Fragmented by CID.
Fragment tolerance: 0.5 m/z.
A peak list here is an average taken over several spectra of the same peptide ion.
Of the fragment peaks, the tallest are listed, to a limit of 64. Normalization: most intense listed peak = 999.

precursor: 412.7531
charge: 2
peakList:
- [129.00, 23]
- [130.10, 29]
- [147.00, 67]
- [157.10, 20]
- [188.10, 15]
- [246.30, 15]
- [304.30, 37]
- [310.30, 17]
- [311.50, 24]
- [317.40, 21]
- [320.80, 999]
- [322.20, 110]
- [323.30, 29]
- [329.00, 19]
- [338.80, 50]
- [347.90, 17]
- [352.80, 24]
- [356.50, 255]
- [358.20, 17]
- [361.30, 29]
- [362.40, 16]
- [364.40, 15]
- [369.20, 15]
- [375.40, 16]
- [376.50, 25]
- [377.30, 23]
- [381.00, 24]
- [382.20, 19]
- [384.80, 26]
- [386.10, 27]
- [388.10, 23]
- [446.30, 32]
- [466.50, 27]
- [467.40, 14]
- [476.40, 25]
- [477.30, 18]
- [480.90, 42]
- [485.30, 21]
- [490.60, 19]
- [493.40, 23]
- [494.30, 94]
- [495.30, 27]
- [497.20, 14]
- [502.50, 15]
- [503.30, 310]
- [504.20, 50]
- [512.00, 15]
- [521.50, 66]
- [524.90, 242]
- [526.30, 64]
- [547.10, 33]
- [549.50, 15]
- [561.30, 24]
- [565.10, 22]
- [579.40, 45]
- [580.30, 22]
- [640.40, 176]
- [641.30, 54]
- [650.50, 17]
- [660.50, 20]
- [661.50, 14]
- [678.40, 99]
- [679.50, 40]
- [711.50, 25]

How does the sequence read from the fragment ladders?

The precursor's neutral mass is 823.492 Da, given m/z 412.7531 and charge 2+.

y ladder, starting at 19.018 for water plus a proton, read from the C-terminus:
y 446.30: +427.28 = an unread stretch
y 503.30: +57.00 = G
y 640.40: +137.10 = H
y 711.50: +71.10 = A
From the last y ion to the whole peptide (MH+): 113.00 = L/I

b-ion series, N-terminus onward, starting at 1.007 (a proton):
b 322.20: +321.19 = an unread stretch
b 579.40: +257.20 = perhaps A + W, or E + K/Q, or R + T (order unknown)
b 678.40: +99.00 = V
From the final b ion to the whole peptide (MH+ minus water): 128.09 = K/Q

b 579.40 plus y 446.30 differs from the neutral mass plus two protons by 200.19 = perhaps A + E, or C + P, or L/I + S, or T + V (order unknown)

Reading, N- to C-terminus: LAHG[200.19 Da]V(K/Q) (unresolved stretches are given as masses). Read L as L or I.

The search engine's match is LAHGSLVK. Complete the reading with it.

Gap 200.19 -> SL (200.116)
The whole peptide comes to 823.492 Da, against 823.492 measured.

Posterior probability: 99%
Peaks accounted for: y1-17 at 130.10; a2 at 157.10; y6(2+) at 320.80; b3 at 322.20; y7(2+) at 356.50; b4-18 at 361.30; y4 at 446.30; y5-18 at 485.30; y5 at 503.30; y5 isotope at 504.20; b6-18 at 561.30; b6 at 579.40; b6 isotope at 580.30; y6 at 640.40; y6 isotope at 641.30; b7 at 678.40; b7 isotope at 679.50; y7 at 711.50